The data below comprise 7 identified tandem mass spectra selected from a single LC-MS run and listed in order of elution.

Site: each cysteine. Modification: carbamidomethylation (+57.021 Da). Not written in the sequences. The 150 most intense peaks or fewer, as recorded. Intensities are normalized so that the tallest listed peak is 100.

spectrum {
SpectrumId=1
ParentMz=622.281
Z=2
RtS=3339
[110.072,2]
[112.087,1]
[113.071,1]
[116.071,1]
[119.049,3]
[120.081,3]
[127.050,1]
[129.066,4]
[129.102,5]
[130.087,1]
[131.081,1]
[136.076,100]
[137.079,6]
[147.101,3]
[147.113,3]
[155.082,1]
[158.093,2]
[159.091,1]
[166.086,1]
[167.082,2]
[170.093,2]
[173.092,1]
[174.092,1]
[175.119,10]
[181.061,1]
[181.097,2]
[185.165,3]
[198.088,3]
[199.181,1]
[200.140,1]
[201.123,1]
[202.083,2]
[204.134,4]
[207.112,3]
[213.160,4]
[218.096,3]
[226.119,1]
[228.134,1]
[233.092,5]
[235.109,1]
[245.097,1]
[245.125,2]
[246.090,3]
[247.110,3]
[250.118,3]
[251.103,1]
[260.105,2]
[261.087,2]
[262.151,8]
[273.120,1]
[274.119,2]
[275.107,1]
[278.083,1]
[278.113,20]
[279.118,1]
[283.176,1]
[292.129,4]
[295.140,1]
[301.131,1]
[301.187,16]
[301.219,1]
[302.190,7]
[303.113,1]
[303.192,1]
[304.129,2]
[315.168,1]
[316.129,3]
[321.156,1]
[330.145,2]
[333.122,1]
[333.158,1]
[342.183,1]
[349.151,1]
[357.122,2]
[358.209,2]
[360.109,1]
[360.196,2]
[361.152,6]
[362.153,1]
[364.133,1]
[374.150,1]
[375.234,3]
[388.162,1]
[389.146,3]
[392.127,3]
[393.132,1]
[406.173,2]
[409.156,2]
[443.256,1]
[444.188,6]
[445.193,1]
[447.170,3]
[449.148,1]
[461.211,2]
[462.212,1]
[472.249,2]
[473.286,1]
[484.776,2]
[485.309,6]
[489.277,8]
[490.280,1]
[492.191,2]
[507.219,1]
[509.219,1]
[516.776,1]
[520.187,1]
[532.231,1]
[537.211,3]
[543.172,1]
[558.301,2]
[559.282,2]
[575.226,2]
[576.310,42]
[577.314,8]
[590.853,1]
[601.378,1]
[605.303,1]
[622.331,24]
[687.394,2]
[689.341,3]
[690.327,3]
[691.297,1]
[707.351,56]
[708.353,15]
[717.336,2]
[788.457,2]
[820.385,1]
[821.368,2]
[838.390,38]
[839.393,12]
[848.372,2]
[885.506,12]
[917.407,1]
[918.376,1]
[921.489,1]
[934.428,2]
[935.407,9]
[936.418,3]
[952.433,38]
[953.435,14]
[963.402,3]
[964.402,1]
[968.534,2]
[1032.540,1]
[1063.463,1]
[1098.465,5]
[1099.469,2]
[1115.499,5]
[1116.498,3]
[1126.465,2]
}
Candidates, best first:
1. GAYNMMSNLSR (99%)
Mods: none; Formula: C50H82N16O17S2; Observed mass: 1242.547 Da
Identified fragments: 175.119 y1 | 262.151 y2 | 375.234 y3 | 489.277 y4 | 576.310 y5 | 707.351 y6 | 838.390 y7 | 952.433 y8 | 1115.499 y9 | 129.066 b2 | 292.129 b3 | 406.173 b4 | 537.211 b5 | 158.093 y1-NH3 | 245.125 y2-NH3 | 358.209 y3-NH3 | 472.249 y4-NH3 | 558.301 y5-H2O | 559.282 y5-NH3 | 689.341 y6-H2O | 690.327 y6-NH3 | 820.385 y7-H2O | 821.368 y7-NH3 | 934.428 y8-H2O | 935.407 y8-NH3 | 1098.465 y9-NH3 | 274.119 b3-H2O | 388.162 b4-H2O | 389.146 b4-NH3 | 520.187 b5-NH3 | 509.219 a5 | 200.140 int(NL-CO) | 201.123 int(LS) | 202.083 int(SN) | 207.112 int(AY-CO) | 218.096 int(NM-CO) | 228.134 int(NL) | 235.109 int(AY) | 246.090 int(NM) | 250.118 int(YN-CO) | 278.113 int(YN) | 315.168 int(SNL) | 333.122 int(MSN) | 349.151 int(AYN) | 409.156 int(YNM) | 112.087 immonium R-NH3 | 136.076 immonium Y | 137.079 immonium Y M+1 | 279.118 int(YN) M+1 | 490.280 y4 M+1 | 577.314 y5 M+1 | 708.353 y6 M+1 | 839.393 y7 M+1 | 936.418 y8-NH3 M+1 | 953.435 y8 M+1 | 1099.469 y9-NH3 M+1 | 1116.498 y9 M+1
Probable co-eluting peptide: IVM(ox)PTTTPQIK (2+, m/z 622.85): 147.113 y1 | 213.160 b2 | 360.196 b3 | 485.309 y4 | 885.506 y8 | 1032.540 y9

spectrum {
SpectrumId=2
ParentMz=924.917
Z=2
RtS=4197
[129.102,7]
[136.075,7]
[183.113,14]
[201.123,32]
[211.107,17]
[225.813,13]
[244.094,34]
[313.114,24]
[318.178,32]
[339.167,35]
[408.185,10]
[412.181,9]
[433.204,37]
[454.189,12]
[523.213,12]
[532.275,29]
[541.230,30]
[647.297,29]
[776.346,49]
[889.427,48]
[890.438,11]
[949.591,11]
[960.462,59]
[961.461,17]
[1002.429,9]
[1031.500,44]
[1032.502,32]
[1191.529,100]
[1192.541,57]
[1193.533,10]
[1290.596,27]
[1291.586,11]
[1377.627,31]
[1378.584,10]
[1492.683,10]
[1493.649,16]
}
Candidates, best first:
1. EVQDSVCAALEDVDGGGK (99%)
Mods: only the fixed ones; Formula: C74H121N21O32S; Observed mass: 1847.819 Da
Identified fragments: 318.178 y4 | 433.204 y5 | 532.275 y6 | 647.297 y7 | 776.346 y8 | 889.427 y9 | 960.462 y10 | 1031.500 y11 | 1191.529 y12 | 1290.596 y13 | 1377.627 y14 | 1492.683 y15 | 129.102 y1-H2O | 211.107 b2-H2O | 339.167 b3-H2O | 454.189 b4-H2O | 541.230 b5-H2O | 201.123 a2 | 244.094 int(QD) | 890.438 y9 M+1 | 961.461 y10 M+1 | 1032.502 y11 M+1 | 1192.541 y12 M+1

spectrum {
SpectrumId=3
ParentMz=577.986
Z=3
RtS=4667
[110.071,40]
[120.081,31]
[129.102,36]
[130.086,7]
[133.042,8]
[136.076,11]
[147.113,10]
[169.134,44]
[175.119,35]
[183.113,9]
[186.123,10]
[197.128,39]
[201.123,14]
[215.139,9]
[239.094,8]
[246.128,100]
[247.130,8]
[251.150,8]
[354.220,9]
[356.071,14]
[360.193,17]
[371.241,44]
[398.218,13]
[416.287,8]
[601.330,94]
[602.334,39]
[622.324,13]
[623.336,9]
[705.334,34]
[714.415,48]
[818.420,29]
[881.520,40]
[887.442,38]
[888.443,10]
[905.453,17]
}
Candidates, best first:
1. IFHYGSISLITEPVR (99%)
Mods: none; Formula: C81H126N20O22; Observed mass: 1730.936 Da
Identified fragments: 175.119 y1 | 371.241 y3 | 186.123 y3^2 | 601.330 y5 | 714.415 y6 | 398.218 b3 | 705.334 b6 | 818.420 b7 | 905.453 b8 | 887.442 b8-H2O | 169.134 int(PV-CO) | 183.113 int(SI-H2O) | 197.128 int(PV) | 201.123 int(SI) | 215.139 int(IT) | 110.071 immonium H | 120.081 immonium F | 136.076 immonium Y | 602.334 y5 M+1 | 888.443 b8-H2O M+1

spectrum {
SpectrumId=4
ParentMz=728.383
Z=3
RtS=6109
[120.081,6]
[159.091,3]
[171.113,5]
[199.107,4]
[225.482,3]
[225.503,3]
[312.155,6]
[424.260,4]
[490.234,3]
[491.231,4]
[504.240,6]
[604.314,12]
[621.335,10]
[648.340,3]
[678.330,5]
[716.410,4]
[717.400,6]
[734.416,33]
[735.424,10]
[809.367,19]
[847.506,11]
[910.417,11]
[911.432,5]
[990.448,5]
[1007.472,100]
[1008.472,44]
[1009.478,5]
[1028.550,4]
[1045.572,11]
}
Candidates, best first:
1. QHLELLLESIPTMFQNNR (90%)
Mods: none; Formula: C96H155N27O29S; Observed mass: 2182.127 Da
Identified fragments: 678.330 y5 | 809.367 y6 | 910.417 y7 | 1007.472 y8 | 504.240 y8^2 | 621.335 b5 | 734.416 b6 | 847.506 b7 | 424.260 b7^2 | 990.448 y8-NH3 | 490.234 b4-H2O | 491.231 b4-NH3 | 604.314 b5-NH3 | 716.410 b6-H2O | 717.400 b6-NH3 | 1045.572 b9-H2O | 171.113 int(PT-CO) | 199.107 int(PT) | 120.081 immonium F | 735.424 b6 M+1 | 1008.472 y8 M+1 | 1009.478 y8 M+2

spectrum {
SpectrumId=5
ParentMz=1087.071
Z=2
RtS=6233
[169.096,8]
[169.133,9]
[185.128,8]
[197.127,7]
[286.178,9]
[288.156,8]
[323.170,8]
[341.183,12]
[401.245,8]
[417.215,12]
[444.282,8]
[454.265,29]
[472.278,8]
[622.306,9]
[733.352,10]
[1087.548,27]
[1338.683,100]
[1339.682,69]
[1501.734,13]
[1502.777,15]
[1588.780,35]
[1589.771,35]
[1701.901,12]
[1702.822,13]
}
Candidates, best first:
1. ALSSLLSYPLYETLTSTEGK (90%)
Mods: none; Formula: C98H157N21O34; Observed mass: 2172.127 Da
Identified fragments: 622.306 y6 | 1338.683 y12 | 1501.734 y13 | 1588.780 y14 | 185.128 b2 | 472.278 b5 | 341.183 b4-H2O | 454.265 b5-H2O | 444.282 a5 | 288.156 int(LSS) | 1339.682 y12 M+1 | 1589.771 y14 M+1

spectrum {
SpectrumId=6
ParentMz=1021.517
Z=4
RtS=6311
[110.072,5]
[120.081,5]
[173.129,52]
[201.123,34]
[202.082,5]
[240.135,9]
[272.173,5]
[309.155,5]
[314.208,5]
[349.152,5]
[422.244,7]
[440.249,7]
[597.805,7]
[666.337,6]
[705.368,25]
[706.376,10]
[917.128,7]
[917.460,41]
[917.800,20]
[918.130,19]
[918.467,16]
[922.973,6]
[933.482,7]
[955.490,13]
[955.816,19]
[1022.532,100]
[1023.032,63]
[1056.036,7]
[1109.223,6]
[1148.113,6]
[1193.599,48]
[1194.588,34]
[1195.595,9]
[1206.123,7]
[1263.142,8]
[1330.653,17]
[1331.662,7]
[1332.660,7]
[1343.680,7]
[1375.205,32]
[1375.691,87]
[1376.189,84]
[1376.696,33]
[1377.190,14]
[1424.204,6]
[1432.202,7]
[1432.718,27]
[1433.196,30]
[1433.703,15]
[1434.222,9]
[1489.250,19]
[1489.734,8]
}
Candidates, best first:
1. SILGSVTTSNFLNPQDDLAFKLEYVHPYLDGVYNPR (90%)
Mods: none; Formula: C187H280N46O57; Observed mass: 4082.039 Da
Identified fragments: 272.173 y2 | 705.368 y6 | 933.482 y8 | 1193.599 y10 | 1330.653 y11 | 1375.205 y23^2 | 917.128 y23^3 | 1432.202 y24^2 | 201.123 b2 | 314.208 b3 | 440.249 b5-H2O | 173.129 a2 | 202.082 int(SN) | 349.152 int(SNF) | 110.072 immonium H | 120.081 immonium F | 706.376 y6 M+1 | 1331.662 y11 M+1 | 1332.660 y11 M+2

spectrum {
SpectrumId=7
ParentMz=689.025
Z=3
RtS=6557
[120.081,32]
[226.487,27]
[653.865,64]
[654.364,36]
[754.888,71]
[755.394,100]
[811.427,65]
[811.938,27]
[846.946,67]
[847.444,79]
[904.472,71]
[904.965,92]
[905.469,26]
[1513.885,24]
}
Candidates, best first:
1. SGLDAISDIYSILRDEAAR (90%)
Mods: none; Formula: C88H145N25O32; Observed mass: 2064.053 Da
Identified fragments: 653.865 y11^2 | 754.888 y13^2 | 811.427 y14^2 | 846.946 y15^2 | 904.472 y16^2 | 654.364 y11^2 M+1 | 755.394 y13^2 M+1 | 847.444 y15^2 M+1

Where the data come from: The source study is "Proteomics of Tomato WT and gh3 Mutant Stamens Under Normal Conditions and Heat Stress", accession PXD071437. The sample derives from Solanum lycopersicum. Sample details: strain: Micro-Tom; material: stamens from 10 mm floral buds. The proteins had been digested by trypsin. The instrument used was Q Exactive.